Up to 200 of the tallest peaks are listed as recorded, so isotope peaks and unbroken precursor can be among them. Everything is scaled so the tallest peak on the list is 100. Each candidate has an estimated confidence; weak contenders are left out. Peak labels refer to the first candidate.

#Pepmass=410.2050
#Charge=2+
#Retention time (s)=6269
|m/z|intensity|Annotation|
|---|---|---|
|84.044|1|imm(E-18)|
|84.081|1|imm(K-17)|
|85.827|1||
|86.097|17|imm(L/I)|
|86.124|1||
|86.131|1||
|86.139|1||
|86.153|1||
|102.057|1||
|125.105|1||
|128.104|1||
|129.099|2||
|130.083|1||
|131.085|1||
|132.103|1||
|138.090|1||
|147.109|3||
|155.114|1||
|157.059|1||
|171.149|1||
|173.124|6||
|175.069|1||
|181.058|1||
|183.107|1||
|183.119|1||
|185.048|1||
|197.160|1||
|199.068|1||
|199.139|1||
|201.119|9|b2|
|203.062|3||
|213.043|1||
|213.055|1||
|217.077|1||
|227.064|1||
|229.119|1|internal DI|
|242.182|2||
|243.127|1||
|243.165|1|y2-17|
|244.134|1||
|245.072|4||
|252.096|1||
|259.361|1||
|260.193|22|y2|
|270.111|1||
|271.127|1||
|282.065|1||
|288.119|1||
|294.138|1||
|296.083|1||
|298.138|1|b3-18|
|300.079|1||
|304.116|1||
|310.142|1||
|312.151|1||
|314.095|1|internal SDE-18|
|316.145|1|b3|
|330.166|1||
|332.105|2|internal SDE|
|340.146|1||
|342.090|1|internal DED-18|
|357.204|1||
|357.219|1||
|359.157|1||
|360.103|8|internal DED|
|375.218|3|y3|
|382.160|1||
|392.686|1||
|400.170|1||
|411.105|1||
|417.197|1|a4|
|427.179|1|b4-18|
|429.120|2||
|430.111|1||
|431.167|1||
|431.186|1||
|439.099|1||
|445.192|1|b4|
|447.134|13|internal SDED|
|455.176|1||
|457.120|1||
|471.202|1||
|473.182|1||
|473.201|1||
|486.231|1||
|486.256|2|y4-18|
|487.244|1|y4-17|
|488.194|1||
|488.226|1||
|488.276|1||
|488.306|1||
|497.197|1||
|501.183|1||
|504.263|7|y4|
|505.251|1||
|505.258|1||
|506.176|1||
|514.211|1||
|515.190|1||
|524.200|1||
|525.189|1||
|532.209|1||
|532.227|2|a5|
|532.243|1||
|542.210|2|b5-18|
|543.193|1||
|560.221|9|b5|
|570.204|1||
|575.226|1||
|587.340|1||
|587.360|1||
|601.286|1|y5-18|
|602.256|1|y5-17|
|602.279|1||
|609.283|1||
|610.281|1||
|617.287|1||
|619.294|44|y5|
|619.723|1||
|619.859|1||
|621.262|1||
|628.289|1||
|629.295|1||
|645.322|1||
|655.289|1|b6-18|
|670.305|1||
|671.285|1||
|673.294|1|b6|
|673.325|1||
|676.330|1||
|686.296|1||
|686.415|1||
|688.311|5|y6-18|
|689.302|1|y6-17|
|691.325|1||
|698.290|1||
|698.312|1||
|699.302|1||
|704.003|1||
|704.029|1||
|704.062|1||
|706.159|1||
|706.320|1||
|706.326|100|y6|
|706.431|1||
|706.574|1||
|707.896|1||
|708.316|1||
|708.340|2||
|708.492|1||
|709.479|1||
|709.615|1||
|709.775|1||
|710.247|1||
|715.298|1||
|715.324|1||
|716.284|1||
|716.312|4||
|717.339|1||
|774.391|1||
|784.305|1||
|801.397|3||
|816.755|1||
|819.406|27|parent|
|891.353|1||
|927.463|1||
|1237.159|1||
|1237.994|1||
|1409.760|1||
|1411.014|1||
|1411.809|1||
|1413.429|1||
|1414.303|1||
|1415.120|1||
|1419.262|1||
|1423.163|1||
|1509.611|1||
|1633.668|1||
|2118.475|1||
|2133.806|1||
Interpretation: LSDEDIK
ID confidence: 99%
Modified residues: none
Molecular formula: C34H58N8O15
Calculated monoisotopic mass: 818.4022 Da
Precursor error: -8.2 ppm
Explained intensity: 81%
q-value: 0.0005
Protein match: Cytochrome c-553 (HP_1227, O25825)
Neutral mass: 818.395 Da

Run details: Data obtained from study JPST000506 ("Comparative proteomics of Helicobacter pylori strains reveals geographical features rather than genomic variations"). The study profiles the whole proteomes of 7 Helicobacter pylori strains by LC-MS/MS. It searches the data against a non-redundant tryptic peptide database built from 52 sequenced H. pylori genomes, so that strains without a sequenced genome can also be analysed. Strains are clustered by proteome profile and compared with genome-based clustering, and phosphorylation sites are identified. Sample conditions: organism: Helicobacter pylori. Protein cleavage by trypsin.